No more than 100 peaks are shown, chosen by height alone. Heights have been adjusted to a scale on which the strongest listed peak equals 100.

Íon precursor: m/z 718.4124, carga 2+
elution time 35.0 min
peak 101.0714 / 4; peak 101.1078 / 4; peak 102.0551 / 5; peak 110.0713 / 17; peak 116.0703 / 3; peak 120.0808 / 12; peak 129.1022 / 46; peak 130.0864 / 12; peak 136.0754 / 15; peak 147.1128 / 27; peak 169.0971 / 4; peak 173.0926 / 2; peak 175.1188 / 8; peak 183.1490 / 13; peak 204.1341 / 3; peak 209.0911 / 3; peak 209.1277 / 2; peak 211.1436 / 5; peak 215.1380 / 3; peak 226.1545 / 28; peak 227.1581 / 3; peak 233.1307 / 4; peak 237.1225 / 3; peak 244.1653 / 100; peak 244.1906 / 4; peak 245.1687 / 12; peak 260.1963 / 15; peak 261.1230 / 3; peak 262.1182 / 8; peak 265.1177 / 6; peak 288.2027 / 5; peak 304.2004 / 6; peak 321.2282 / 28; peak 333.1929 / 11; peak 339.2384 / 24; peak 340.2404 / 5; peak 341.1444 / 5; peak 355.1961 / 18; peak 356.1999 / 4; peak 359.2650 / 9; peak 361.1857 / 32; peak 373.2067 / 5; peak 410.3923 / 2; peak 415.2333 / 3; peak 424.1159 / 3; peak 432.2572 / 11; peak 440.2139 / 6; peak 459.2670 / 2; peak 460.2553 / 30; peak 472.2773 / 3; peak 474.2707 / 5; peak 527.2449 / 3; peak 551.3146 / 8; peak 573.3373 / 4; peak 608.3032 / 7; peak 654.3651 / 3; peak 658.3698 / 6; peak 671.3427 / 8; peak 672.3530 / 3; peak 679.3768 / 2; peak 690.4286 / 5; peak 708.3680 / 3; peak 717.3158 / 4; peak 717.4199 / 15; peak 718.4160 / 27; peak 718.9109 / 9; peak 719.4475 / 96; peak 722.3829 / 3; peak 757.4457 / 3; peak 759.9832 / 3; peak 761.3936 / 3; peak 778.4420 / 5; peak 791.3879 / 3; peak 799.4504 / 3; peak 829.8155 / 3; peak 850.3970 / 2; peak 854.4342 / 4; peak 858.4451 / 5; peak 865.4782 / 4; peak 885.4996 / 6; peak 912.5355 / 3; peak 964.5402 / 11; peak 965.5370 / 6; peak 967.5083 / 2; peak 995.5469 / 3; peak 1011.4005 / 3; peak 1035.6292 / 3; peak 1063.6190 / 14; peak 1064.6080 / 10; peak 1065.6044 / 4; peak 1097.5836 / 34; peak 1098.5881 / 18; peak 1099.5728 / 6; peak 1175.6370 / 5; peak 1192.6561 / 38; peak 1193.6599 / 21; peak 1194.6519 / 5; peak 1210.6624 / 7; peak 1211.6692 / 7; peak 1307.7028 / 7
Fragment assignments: Q immonium = 101.0714; a1 = 101.1078; E immonium = 102.0551; y1-18 = 129.1022; y1-17 = 130.0864; y1 = 147.1128; PL-28 internal = 183.1490; b2-17 = 209.1277; PL internal = 211.1436; b2 = 226.1545; b2 iso1 = 227.1581; y2 = 244.1653; y2 iso1 = 245.1687; b3-18 = 321.2282; b3 = 339.2384; b3 iso1 = 340.2404; PDQ internal = 341.1444; y3-18 = 355.1961; y3-18 iso1 = 356.1999; y3 = 373.2067; PDQV internal = 440.2139; y4 = 472.2773; b9-17^2+ = 474.2707; PDQVS internal = 527.2449; b5 = 551.3146; y12^2+ = 654.3651; y6 = 658.3698; b6 = 679.3768; y7 = 757.4457; b7 = 778.4420; b8 = 865.4782; y8 = 885.4996; b9 = 964.5402; b9 iso1 = 965.5370; b10 = 1063.6190; y10 = 1097.5836; y10 iso1 = 1098.5881; b11-17 = 1175.6370; b11 = 1192.6561; b11 iso1 = 1193.6599; y11 = 1210.6624; y11 iso1 = 1211.6692; y12 = 1307.7028
First choice: KPLPDQVSVVEPK - confident
Modified residues: none
Molecular formula: C65H110N16O20
Calculated mass: 1434.8082 Da
Mass error: +1.4 ppm
Bond coverage: 11 of 12
Measured neutral mass: 1434.810 Da

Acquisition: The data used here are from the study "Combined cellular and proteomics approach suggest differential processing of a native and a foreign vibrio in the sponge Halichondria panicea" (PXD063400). Sample conditions: organism: Halichondria panicea; material: dissociated sponge cells. Proteolysis was carried out with trypsin. Recorded with HCD fragmentation (instrument: Q Exactive Plus).